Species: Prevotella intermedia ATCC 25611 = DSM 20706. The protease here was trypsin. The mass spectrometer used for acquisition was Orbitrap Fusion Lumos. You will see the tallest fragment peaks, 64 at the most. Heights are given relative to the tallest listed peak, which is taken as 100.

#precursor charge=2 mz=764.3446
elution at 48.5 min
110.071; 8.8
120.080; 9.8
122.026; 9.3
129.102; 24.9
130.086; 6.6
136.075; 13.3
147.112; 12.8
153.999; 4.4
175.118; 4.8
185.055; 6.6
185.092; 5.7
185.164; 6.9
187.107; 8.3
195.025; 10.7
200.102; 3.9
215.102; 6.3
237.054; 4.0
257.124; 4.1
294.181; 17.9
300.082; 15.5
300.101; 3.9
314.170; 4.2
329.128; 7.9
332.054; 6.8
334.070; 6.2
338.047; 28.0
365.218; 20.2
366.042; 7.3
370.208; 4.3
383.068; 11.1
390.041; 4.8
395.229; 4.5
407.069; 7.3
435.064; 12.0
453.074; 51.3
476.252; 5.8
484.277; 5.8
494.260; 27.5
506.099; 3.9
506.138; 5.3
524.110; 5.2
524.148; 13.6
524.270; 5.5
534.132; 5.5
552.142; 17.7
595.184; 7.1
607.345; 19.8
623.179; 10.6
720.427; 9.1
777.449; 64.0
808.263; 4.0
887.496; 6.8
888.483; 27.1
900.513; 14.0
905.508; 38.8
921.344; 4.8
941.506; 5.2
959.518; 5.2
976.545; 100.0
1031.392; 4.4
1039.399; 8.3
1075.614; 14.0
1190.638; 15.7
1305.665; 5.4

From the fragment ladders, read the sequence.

Charge 2+ and m/z 764.3446 put the neutral mass of the precursor at 1526.675 Da.

The y series is read from the C-terminus and starts from water plus a proton (19.018):
y1 147.112: +128.094 = K
y2 294.181: +147.069 = F
y3 365.218: +71.037 = A
y4 494.260: +129.042 = E
y5 607.345: +113.085 = L/I
y6 720.427: +113.082 = L/I
y7 777.449: +57.022 = G
y8 905.508: +128.059 = Q
y9 976.545: +71.037 = A
y10 1075.614: +99.069 = V
y11 1190.638: +115.024 = D
y12 1305.665: +115.027 = D
Step from the last y ion to MH+: 222.02 = C(+119.00)

From the N-terminus, the b series, with one proton (1.007) as its origin:
b? 338.047: +337.040 = an open gap
b? 453.074: +115.027 = D
b? 552.142: +99.068 = V
b? 623.179: +71.037 = A
b? 808.263: +185.084 = perhaps A + N, or G + Q (order unknown)
b? 921.344: +113.081 = L/I

It matches C[Cysteinyl]DDVAQGLIEAFK, which is 1526.675 Da by calculation. The ladders do not distinguish L from I.

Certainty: 90%
Peak assignments:
| m/z | ion |
|---|---|
| 147.112 | y(1)+ +K |
| 294.181 | y(2)+ +F |
| 365.218 | y(3)+ +A |
| 494.260 | y(4)+ +E |
| 607.345 | y(5)+ +I |
| 720.427 | y(6)+ +L |
| 777.449 | y(7)+ +G |
| 905.508 | y(8)+ +Q |
| 976.545 | y(9)+ +A |
| 1075.614 | y(10)+ +V |
| 1190.638 | y(11)+ +D |
| 1305.665 | y(12)+ +D |
| 338.047 | b(2)+ +C[Cysteinyl]D |
| 453.074 | b(3)+ +D |
| 552.142 | b(4)+ +V |
| 623.179 | b(5)+ +A |
| 808.263 | b(7)+ +QG |
| 921.344 | b(8)+ +L |
| 129.102 | y(1)-H2O+ |
| 130.086 | y(1)-NH3+ |
| 476.252 | y(4)-H2O+ |
| 887.496 | y(8)-H2O+ |
| 888.483 | y(8)-NH3+ |
| 959.518 | y(9)-NH3+ |
| 435.064 | b(3)-H2O+ |
| 534.132 | b(4)-H2O+ |
| 195.025 | a(1)+ |
| 524.148 | a(4)+ |
| 595.184 | a(5)+ |
| 187.107 | internal DV-CO |
| 200.102 | internal AQ |
| 215.102 | internal DV |
| 257.124 | internal AQG |
| 314.170 | internal IEA |
| 370.208 | internal AQGL |
| 120.080 | imm F |